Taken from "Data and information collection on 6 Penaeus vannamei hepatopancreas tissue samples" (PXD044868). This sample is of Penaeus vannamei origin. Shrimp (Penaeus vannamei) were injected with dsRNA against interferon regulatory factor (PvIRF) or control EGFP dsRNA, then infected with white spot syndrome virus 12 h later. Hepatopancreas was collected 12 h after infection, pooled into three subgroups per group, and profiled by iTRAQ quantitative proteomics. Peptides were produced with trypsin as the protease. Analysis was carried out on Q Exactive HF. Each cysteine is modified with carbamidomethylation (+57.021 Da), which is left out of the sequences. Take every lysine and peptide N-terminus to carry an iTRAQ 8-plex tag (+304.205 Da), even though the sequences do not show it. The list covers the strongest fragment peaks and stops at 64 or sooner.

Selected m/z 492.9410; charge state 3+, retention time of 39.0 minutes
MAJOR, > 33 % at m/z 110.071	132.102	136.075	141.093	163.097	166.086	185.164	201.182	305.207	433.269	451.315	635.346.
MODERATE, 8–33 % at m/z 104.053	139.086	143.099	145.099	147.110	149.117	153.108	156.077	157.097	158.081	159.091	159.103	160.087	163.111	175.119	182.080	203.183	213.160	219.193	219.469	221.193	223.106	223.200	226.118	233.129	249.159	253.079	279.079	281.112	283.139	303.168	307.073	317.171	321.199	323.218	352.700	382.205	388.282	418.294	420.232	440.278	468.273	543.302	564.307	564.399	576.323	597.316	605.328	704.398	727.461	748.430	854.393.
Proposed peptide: none found